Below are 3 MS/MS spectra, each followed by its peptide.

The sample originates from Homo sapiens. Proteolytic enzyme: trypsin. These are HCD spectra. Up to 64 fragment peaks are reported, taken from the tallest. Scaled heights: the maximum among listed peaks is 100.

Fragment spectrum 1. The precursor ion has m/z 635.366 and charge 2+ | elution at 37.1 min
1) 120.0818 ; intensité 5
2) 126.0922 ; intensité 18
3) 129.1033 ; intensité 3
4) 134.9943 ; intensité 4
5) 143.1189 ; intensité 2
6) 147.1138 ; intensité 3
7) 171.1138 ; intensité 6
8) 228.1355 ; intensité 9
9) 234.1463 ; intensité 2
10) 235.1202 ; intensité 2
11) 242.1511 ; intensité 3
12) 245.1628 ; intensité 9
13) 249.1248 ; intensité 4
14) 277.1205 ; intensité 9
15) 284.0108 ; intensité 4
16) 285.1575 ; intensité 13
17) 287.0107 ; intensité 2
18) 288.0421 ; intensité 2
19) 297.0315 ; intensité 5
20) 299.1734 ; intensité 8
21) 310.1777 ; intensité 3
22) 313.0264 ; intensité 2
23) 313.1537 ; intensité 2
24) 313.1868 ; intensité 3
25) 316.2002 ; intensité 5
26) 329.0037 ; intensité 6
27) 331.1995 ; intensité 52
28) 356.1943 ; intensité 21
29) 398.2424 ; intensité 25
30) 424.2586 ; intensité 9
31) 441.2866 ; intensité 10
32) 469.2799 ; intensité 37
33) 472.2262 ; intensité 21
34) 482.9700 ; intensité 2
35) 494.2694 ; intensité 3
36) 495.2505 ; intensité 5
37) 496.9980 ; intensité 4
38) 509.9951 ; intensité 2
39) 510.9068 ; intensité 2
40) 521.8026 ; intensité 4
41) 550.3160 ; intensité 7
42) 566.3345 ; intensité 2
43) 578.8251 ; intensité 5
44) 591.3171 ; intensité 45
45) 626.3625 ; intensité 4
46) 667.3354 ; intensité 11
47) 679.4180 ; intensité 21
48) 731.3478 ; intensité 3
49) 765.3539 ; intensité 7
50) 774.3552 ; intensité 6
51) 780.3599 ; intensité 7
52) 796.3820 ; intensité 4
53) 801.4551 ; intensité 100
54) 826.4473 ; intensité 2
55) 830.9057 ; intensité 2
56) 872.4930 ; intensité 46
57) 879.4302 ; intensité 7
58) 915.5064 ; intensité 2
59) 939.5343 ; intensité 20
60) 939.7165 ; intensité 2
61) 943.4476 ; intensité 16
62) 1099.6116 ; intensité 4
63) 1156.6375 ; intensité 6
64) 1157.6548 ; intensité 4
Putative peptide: LGGK[Acetyl]APLPYPSK
ID confidence: high, 99%
Peak identities:
126.0922 → immonium K(ac)-NH3
129.1033 → y1-H2O
143.1189 → a2
147.1138 → y1
171.1138 → b2
228.1355 → b3
234.1463 → y2
242.1511 → internal K[Acetyl]A
285.1575 → internal GGK[Acetyl]
299.1734 → internal GK[Acetyl]A
313.1868 → y3-H2O
331.1995 → y3
356.1943 → internal GGK[Acetyl]A
398.2424 → b4
441.2866 → a5
469.2799 → b5
521.8026 → y9++
550.3160 → y10++
566.3345 → b6
578.8251 → y11++
591.3171 → y5
626.3625 → parent-H2O++
679.4180 → b7
801.4551 → y7
872.4930 → y8
939.5343 → b9
1099.6116 → y10
1156.6375 → y11

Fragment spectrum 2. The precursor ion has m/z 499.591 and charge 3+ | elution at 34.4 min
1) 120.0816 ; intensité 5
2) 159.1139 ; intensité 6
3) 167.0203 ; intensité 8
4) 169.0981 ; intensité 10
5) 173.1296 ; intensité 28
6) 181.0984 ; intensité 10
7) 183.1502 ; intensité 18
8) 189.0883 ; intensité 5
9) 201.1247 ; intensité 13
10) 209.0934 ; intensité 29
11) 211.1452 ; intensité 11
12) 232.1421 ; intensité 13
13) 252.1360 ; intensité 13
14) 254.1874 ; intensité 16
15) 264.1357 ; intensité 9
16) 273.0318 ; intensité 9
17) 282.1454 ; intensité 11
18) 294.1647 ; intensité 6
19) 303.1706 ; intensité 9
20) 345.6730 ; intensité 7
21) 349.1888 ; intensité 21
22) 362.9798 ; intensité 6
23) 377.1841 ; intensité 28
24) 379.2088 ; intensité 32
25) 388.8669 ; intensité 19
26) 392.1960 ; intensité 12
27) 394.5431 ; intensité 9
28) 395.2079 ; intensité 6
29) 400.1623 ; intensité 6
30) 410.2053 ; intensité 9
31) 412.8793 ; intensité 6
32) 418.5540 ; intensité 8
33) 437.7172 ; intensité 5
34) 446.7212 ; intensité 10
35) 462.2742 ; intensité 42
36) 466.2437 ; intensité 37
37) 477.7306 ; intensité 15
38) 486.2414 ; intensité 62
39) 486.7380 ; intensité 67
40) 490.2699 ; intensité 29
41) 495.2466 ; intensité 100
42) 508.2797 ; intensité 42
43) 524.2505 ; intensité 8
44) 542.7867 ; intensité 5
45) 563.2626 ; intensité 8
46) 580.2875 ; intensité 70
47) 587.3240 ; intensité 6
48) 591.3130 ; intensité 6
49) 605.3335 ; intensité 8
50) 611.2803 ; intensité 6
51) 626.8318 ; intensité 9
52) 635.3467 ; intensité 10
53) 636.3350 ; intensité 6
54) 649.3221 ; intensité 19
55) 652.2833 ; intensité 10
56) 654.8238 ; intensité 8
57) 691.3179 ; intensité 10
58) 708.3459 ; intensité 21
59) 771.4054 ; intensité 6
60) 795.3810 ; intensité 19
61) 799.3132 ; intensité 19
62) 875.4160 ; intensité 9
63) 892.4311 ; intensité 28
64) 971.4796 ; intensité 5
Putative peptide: EPAPLPPSQNSFGR
ID confidence: high, 99%
Peak identities:
120.0816 → immonium F
169.0981 → internal PA
183.1502 → internal PL-CO
209.0934 → b2-H2O
211.1452 → internal PL
232.1421 → y2
264.1357 → internal PPS-H2O
282.1454 → internal PPS
345.6730 → y6-H2O++
377.1841 → b4-H2O
379.2088 → y3
410.2053 → internal PPSQ
437.7172 → y8-H2O++
446.7212 → y8++
466.2437 → y4
486.2414 → y9-H2O++
486.7380 → y9-NH3++
490.2699 → b5-H2O
495.2466 → y9++
508.2797 → b5
524.2505 → internal PPSQN
542.7867 → y10-H2O++
563.2626 → y5-NH3
580.2875 → y5
587.3240 → b6-H2O
591.3130 → y11-H2O++
605.3335 → b6
611.2803 → internal PPSQNS
626.8318 → y12-H2O++
691.3179 → y6-NH3
708.3459 → y6
771.4054 → b8-H2O
795.3810 → y7
892.4311 → y8
971.4796 → y9-H2O

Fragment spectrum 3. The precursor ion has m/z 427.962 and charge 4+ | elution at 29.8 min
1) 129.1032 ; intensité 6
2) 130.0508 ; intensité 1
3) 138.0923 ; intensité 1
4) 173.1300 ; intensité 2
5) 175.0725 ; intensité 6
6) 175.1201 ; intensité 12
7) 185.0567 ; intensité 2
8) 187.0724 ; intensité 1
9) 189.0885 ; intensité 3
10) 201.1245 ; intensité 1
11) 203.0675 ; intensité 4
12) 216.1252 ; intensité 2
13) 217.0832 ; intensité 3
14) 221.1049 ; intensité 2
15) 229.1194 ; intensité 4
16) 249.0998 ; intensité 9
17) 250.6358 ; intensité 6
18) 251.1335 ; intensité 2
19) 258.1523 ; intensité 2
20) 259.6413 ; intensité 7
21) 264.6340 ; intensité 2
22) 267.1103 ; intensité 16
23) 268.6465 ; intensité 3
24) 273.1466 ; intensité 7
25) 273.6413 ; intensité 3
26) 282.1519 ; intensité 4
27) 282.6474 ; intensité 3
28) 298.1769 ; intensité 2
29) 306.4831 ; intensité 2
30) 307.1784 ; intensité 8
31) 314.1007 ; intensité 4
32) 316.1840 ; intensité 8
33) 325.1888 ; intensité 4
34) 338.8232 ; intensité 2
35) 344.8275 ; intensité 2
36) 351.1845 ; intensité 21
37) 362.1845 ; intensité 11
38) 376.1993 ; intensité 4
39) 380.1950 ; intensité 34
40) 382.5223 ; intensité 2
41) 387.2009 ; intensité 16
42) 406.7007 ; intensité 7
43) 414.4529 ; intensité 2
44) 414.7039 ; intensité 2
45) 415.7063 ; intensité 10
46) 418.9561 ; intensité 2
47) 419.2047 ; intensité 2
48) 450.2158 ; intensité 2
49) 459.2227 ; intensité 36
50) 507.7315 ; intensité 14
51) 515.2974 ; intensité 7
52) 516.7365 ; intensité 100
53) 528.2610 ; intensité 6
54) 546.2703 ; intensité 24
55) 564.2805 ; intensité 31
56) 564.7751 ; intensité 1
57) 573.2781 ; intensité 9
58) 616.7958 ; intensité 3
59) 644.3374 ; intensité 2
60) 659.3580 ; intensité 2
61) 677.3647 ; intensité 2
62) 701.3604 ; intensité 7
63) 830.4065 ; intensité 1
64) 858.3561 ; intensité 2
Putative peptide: EHLPSIDSEGEKPDR
ID confidence: high, 99%
Peak identities:
173.1300 → internal SI-CO
175.0725 → internal DS-CO
175.1201 → y1
185.0567 → internal DS-H2O
187.0724 → internal EG
189.0885 → internal SE-CO
201.1245 → internal SI
203.0675 → internal DS
217.0832 → internal SE
229.1194 → internal ID
249.0998 → b2-H2O
258.1523 → y4++
267.1103 → b2
273.6413 → b5-H2O++
282.6474 → b5++
298.1769 → internal LPS
306.4831 → y8+++
344.8275 → y9+++
351.1845 → y6++
362.1845 → b3-H2O
380.1950 → b3
382.5223 → y10+++
387.2009 → y3
406.7007 → y7-H2O++
415.7063 → y7++
450.2158 → y8-H2O++
459.2227 → y8++
507.7315 → y9-H2O++
515.2974 → y4
516.7365 → y9++
546.2703 → b5-H2O
564.2805 → b5
573.2781 → y10++
616.7958 → y11++
644.3374 → y5
659.3580 → b6-H2O
677.3647 → b6
701.3604 → y6
830.4065 → y7